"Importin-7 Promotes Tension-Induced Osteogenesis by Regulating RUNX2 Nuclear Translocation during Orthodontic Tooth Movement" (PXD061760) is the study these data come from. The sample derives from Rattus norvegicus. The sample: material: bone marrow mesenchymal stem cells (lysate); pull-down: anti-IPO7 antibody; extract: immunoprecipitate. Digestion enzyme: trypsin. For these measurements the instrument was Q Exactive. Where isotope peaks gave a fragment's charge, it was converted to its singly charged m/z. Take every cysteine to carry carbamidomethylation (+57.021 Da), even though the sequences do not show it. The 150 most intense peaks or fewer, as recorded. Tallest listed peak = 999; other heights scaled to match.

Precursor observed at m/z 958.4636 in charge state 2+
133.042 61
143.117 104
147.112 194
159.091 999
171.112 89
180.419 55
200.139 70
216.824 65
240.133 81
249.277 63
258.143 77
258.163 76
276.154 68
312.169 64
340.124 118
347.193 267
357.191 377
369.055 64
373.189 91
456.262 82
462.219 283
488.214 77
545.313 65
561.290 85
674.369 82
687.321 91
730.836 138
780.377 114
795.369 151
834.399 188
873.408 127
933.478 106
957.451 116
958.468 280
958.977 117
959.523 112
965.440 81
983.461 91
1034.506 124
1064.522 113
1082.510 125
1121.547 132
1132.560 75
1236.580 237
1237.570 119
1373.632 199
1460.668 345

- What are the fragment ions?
  159.091 -> immonium W, 357.191 -> b3, 1460.668 -> y13, 462.219 -> y4, 958.468 -> prec++, 347.193 -> y3, 1236.580 -> y11, 1373.632 -> y12, 147.112 -> y1, 834.399 -> y7, 795.369 -> b7, 730.836 -> y13++, 1121.547 -> y10, 873.408 -> y15++, 1082.510 -> b10, 1034.506 -> y9, 340.124 -> SHD internal, 958.977 -> prec++ iso1, 780.377 -> y14++, 1064.522 -> b10-H2O, 933.478 -> y8, 143.117 -> a2, 687.321 -> y12++, 373.189 -> WVS internal, 983.461 -> b9, 171.112 -> b2, 561.290 -> y5, 674.369 -> y6, 456.262 -> b4, 965.440 -> b9-H2O, 488.214 -> CLVD internal, 258.143 -> y2-H2O, 276.154 -> y2, 133.042 -> immonium C(cam)

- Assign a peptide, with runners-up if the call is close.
  VAWVSHDSTVCLVDAEK - 99%

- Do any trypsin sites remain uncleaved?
  No missed cleavages.

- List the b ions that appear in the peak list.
  b2, b3, b4, b7, b9 and b10.

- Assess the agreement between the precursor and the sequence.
  A theoretical m/z of 958.4646 puts the error at -1.0 ppm.